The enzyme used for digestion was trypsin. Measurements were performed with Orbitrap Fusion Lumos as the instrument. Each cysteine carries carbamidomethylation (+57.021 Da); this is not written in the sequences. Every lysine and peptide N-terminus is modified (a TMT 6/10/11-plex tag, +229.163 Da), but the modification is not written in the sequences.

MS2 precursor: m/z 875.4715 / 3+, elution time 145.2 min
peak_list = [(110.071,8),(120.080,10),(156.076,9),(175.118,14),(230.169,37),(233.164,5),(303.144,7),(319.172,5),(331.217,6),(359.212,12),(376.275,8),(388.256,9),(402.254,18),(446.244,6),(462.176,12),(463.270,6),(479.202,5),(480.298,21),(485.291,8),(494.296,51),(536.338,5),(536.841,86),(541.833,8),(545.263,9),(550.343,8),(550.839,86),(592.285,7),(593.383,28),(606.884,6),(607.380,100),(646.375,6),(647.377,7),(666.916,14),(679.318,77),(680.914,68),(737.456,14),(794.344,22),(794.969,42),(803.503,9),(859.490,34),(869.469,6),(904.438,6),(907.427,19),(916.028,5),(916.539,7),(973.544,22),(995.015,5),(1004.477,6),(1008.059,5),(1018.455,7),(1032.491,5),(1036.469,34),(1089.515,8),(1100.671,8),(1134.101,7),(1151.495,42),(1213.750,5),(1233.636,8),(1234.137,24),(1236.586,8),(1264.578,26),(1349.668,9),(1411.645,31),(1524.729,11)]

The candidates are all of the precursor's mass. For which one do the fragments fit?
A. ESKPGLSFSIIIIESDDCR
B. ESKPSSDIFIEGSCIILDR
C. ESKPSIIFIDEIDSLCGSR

The peptide is ESKPSIIFIDEIDSLCGSR (C).

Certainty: near certain
Peak labels:
175.118,y1
319.172,y3
479.202,y4
592.285,y5
679.318,y6
794.344,y7
907.427,y8
1036.469,y9
1151.495,y10
1264.578,y11
1411.645,y12
1524.729,y13
359.212,b1
446.244,b2
803.503,b3
402.254,b3++
494.296,b5++
1100.671,b6
550.839,b6++
1213.750,b7
607.380,b7++
680.914,b8++
737.456,b9++
794.969,b10++
859.490,b11++
916.028,b12++
973.544,b13++
462.176,y4-NH3
1018.455,y9-H2O
485.291,b5-H2O++
541.833,b6-H2O++
1008.059,b14-H2O++
331.217,a1
869.469,prec-H2O+++
120.080,imm. F
230.169,intact tag